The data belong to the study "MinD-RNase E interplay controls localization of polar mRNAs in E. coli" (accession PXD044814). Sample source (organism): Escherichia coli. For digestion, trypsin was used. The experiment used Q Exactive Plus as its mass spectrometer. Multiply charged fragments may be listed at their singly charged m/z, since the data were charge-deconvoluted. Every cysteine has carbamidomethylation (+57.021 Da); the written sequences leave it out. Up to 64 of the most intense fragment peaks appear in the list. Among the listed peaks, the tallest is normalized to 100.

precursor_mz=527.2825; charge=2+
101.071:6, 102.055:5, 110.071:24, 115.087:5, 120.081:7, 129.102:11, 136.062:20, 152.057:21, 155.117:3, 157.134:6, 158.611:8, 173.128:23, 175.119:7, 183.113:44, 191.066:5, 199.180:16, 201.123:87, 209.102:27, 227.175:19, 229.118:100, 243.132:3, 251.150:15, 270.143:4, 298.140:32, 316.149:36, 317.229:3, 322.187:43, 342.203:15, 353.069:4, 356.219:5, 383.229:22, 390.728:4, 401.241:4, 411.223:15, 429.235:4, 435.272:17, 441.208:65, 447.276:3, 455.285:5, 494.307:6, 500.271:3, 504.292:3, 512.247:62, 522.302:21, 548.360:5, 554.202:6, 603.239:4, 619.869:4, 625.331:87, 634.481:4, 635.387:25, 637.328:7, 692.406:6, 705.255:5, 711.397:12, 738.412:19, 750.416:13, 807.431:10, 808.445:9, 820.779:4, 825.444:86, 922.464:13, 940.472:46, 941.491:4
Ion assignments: y2 +GD 191.066; y4 +HL 441.208; y5 +A 512.247; y6 +L 625.331; y7 +L 738.412; y8 +S 825.444; y9 +D 940.472; b2 +LD 229.118; b3 +S 316.149; b4 +L 429.235; b7 +LAH 750.416; y8-H2O 807.431; y9-H2O 922.464; b3-H2O 298.140; b4-H2O 411.223; a2 201.123; a4 401.241; int(LL-CO) 199.180; int(AH) 209.102; int(LL) 227.175; int(HL) 251.150; int(LAH) 322.187; int(LLAH) 435.272; immonium H 110.071
Proposed peptides:
* LDSLLAHLGD, 0.99
Formula: C46H76N12O16 | Calculated mass: 1052.5502 Da | Bonds covered: 8 of 9 | Observed mass: 1052.550 Da